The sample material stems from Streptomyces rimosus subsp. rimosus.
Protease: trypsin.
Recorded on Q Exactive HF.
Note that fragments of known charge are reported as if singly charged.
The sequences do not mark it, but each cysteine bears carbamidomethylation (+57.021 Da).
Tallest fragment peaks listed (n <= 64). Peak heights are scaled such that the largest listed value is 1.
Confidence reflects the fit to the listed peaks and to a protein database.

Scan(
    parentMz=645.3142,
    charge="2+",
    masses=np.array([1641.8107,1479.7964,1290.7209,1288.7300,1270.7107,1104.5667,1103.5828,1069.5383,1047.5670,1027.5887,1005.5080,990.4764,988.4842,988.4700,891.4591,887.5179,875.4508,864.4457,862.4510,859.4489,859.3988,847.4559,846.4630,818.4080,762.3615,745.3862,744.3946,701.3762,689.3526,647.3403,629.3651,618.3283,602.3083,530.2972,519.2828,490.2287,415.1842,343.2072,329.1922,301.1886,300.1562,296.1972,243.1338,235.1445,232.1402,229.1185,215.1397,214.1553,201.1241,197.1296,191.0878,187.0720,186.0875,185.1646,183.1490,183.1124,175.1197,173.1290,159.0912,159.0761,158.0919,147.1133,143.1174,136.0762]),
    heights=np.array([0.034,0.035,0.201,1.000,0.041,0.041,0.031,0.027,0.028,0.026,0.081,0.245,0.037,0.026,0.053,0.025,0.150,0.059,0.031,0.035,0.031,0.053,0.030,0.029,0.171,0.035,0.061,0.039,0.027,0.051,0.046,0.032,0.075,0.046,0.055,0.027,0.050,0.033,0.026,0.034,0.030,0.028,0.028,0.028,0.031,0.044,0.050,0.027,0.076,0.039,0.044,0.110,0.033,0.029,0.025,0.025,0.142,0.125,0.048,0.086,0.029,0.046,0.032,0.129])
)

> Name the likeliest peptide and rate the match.
1. DALDLDEETLR (0.99)

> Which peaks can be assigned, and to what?
158.0919 = y1-NH3, 159.0761 = a2, 175.1197 = y1, 187.0720 = b2, 300.1562 = b3, 415.1842 = b4, 647.3403 = y5, 762.3615 = y6, 875.4508 = y7, 990.4764 = y8

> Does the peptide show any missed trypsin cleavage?
Missed cleavages: none.

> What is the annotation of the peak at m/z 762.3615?
The peak at m/z 762.3615 is y6: the last 6 residues (DEETLR), charge 1+.